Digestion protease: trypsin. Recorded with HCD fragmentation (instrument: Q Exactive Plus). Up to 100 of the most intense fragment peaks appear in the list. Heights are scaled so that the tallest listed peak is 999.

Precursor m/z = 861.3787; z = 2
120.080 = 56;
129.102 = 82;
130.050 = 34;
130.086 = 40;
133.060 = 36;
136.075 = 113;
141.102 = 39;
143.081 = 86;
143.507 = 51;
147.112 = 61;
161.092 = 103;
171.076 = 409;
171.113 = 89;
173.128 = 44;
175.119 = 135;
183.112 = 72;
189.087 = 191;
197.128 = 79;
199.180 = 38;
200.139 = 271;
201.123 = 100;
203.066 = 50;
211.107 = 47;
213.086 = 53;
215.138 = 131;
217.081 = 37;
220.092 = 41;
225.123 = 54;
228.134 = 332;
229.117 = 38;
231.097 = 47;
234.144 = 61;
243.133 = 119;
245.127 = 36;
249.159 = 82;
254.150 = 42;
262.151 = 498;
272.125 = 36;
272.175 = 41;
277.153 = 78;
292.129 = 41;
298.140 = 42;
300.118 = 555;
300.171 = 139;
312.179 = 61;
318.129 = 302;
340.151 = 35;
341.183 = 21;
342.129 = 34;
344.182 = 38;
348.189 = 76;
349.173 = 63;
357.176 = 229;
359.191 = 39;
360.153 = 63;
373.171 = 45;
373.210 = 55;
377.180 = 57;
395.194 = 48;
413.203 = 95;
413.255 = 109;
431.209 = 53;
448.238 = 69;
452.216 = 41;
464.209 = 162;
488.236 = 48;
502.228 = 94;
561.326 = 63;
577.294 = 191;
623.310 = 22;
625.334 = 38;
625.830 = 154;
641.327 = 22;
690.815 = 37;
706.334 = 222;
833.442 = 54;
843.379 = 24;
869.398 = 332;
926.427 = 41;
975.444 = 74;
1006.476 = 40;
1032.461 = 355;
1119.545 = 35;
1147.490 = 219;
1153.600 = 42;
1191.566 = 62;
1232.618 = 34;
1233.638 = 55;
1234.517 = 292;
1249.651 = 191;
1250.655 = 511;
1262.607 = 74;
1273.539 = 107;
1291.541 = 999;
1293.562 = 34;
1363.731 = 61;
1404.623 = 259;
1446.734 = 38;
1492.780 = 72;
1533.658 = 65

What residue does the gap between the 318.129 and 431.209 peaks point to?
Observed 113.080, residue mass 113.084, matched to leucine or isoleucine (L/I).

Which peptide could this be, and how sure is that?
- STELGSDYYELSDSR - confident, 99%

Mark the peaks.
imm(Y): 136.075
a2: 161.092
b2-H2O: 171.076
internal LG: 171.113
internal LS-CO: 173.128
y1: 175.119
internal LS-H2O: 183.112
b2: 189.087
internal LS: 201.123
internal SD: 203.066
internal TE-H2O: 213.086
internal EL-CO: 215.138
internal EL-H2O: 225.123
internal TE: 231.097
internal EL: 243.133
y2: 262.151
b3-H2O: 300.118
b3: 318.129
internal TEL: 344.182
y3-NH3: 360.153
internal LGSD: 373.171
y3: 377.180
b4-H2O: 413.203
b4: 431.209
y4: 464.209
b5: 488.236
y5: 577.294
y6: 706.334
y7: 869.398
y8: 1032.461
y9: 1147.490
y10: 1234.517
y11-H2O: 1273.539
y11: 1291.541
y12: 1404.623
y13: 1533.658

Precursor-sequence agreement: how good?
The theoretical value, m/z 861.3787, yields a relative error of 0.0 ppm.

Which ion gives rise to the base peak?
The peak at m/z 1291.541 belongs to y11, i.e. the last 11 residues (GSDYYELSDSR), charge 1+.

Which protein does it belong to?
Microtubule-associated protein 2 (Map2, P20357), residues 583 to 597.